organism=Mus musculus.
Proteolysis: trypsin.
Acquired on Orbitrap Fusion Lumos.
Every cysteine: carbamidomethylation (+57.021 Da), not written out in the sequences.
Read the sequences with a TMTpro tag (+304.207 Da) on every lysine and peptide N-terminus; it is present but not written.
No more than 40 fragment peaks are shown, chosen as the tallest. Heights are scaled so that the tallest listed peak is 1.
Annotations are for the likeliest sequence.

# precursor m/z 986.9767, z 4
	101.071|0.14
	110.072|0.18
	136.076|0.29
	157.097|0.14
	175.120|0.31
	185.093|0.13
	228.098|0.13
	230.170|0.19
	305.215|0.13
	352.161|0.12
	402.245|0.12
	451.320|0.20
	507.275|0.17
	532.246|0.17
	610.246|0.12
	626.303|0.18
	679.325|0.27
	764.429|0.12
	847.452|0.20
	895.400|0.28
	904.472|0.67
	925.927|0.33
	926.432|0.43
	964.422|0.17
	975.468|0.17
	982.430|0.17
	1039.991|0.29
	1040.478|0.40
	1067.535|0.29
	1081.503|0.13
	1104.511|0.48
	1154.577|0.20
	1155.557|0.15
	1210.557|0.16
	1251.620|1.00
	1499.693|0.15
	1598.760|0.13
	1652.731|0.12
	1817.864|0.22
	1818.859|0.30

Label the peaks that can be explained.
y1 175.120; y3 402.245; y8 847.452; y9 904.472; y10 1067.535; y11 1154.577; y12 1251.620; b2 507.275; b4 679.325; b6 895.400; b7 982.430; b8 1081.503; b12 1499.693; b13 1598.760; b15++ 925.927; b16++ 975.468; b17++ 1039.991; b18++ 1104.511; b7-H2O 964.422; internal PS-CO 157.097; internal PS 185.093; internal VHD 352.161; imm(Q) 101.071; imm(H) 110.072; imm(Y) 136.076; intact tag 305.215; b15++ 13C 926.432

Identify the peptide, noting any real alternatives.
SDGDTDSVSTMVVHDVEEISGTQPSYGGGTMVVQR
Assignment confidence: very likely, 90%

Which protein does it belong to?
Misshapen-like kinase 1 (Mink1, Q9JM52), residues 832 to 866.

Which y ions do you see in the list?
y1, y3, y8, y9, y10, y11 and y12.

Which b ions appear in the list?
b2, b4, b6, b7, b8, b12, b13, b15, b16, b17 and b18.

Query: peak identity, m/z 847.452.
Identity of m/z 847.452: y8 - the last 8 residues (GGTMVVQR), charge 1+.